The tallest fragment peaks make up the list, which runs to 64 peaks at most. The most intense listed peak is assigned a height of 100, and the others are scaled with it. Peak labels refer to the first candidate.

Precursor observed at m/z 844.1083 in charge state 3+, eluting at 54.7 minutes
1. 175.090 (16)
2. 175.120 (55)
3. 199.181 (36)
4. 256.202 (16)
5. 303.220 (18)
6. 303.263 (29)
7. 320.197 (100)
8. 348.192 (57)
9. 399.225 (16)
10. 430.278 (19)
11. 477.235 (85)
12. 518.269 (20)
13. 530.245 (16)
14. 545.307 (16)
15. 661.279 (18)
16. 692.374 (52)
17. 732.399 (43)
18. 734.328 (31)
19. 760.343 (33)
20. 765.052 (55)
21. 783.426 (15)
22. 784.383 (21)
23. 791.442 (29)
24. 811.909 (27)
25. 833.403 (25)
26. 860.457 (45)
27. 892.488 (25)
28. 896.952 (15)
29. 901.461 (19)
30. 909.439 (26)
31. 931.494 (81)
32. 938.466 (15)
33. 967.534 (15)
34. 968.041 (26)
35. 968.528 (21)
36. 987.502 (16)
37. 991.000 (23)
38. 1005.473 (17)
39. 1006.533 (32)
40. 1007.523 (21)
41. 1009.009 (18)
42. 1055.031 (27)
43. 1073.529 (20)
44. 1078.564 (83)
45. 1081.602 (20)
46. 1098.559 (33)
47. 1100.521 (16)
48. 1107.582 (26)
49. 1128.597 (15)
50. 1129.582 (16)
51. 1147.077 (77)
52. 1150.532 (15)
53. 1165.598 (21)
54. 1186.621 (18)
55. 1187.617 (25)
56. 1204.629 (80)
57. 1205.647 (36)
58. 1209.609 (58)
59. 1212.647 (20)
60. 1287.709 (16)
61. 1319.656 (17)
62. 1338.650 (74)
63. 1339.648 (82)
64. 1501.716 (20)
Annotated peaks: 175.120 y1 +R, 430.278 y3 +AK(prop), 545.307 y4 +D, 692.374 y5 +F, 791.442 y6 +V, 892.488 y7 +T, 1006.533 y8 +N, 1107.582 y9 +T, 1204.629 y10 +P, 399.225 b4, 1081.602 b11, 1212.647 b12 +M, 1186.621 y10-H2O, 1187.617 y10-NH3, 199.181 a2, 256.202 a3, 348.192 internal TVF
Sequence: LIGDAAKNQVAMNPTNTVFDAK(prop)R
Estimated confidence: 90%
Modified residues: propionylation on K22; Monoisotopic mass: 2529.3010 Da; Precursor mass error: +0.8 ppm; Bonds covered: 12 of 22; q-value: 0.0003; Species: Homo sapiens; Residues whose order the peaks leave open: L1-D4, A5-A11, A21-K22

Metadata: Species: Homo sapiens. The sample: strain: U2OS; material: cells (histone gel bands from total extract). Proteolysis: trypsin. How were the spectra acquired? On Q Exactive HF, using HCD.